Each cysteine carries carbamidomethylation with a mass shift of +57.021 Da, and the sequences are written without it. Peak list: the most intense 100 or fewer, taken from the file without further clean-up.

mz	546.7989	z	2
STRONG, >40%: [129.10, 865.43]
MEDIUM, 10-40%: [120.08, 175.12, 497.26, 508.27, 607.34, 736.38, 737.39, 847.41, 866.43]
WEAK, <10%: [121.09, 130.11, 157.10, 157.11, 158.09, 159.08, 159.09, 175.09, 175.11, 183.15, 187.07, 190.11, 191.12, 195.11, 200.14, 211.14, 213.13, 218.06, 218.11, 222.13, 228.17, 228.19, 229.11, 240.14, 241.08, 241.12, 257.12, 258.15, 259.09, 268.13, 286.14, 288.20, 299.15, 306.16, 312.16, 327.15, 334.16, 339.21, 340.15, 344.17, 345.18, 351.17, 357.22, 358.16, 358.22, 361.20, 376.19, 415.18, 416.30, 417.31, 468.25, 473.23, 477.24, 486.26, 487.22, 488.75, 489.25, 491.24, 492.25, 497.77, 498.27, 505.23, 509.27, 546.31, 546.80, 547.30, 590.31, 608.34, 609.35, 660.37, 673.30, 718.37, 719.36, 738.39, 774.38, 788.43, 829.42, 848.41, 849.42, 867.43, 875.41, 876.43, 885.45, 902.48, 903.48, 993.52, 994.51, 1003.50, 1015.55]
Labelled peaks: 120.08 immonium F, 121.09 immonium F iso1, 157.11 y1-H2O, 158.09 y1-NH3, 159.09 immonium W, 175.12 y1, 211.14 b2-NH3, 228.17 b2, 240.14 KE-H2O internal, 241.08 EE-H2O internal, 258.15 KE internal, 259.09 EE internal, 306.16 FW-CO internal, 334.16 FW internal, 339.21 b3-H2O, 340.15 EEV-H2O internal, 344.17 y2-NH3, 345.18 y2-NH3 iso1, 357.22 b3, 358.16 EEV internal, 358.22 b3 iso1, 361.20 y2, 376.19 EVF internal, 468.25 b4-H2O, 486.26 b4, 488.75 y7-NH3^2, 489.25 y7-NH3^2 iso1, 491.24 y3-NH3, 492.25 y3-NH3 iso1, 497.26 y7^2, 497.77 y7^2 iso1, 498.27 y7^2 iso2, 505.23 EEVF internal, 508.27 y3, 509.27 y3 iso1, 546.80 p^2, 547.30 p^2 iso1, 590.31 y4-NH3, 607.34 y4, 608.34 y4 iso1, 609.35 y4 iso2, 718.37 y5-H2O, 719.36 y5-NH3, 736.38 y5, 737.39 y5 iso1, 738.39 y5 iso2, 847.41 y6-H2O, 848.41 y6-H2O iso1, 849.42 y6-H2O iso2, 865.43 y6, 866.43 y6 iso1, 867.43 y6 iso2, 993.52 y7
ID: VKEEVFWR [0.99]
Intensity explained: 71%
Bonds covered: 7 of 7
Precursor neutral mass: 1091.583 Da
Residues the ladder does not order: none

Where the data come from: This one is from Homo sapiens. The technique used to fragment the peptides was HCD.